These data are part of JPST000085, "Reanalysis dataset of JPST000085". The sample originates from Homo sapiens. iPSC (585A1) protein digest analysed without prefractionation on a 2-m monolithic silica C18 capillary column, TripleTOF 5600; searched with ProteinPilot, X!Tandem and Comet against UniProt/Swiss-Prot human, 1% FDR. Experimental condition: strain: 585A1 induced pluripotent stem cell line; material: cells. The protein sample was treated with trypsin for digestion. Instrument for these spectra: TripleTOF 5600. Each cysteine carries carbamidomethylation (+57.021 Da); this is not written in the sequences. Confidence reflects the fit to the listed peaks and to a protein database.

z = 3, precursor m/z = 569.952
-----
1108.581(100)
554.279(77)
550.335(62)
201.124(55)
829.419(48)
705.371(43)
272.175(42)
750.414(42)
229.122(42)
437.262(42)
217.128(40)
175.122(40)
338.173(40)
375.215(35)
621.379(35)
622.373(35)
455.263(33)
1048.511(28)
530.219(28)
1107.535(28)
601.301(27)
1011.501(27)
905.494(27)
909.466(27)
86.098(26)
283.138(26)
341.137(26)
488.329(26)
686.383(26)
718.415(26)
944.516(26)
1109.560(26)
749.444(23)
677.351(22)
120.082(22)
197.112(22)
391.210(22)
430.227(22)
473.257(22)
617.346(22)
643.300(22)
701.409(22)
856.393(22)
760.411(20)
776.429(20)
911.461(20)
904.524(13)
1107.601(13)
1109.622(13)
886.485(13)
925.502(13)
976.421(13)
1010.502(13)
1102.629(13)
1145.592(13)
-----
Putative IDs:
1) DLQPFPTCQALVYR - very high
Modified residues: only the fixed ones | Cleavages seen: 8 of 13 | Protein: Ribosome biogenesis protein BOP1 (BOP1, Q14137) | Measured neutral mass: 1706.834 Da | Residues the ladder does not order: D1-L2, Q3-F5, L11-Y13
Peaks accounted for: 86.10: immonium L/I, 120.08: immonium F, 175.12: y1, 201.12: a2, 229.12: b2, 375.22: y6 2+, 550.34: y4, 554.28: y9 2+, 601.30: b5, 621.38: y5, 749.44: y6, 909.47: y7, 1010.50: y8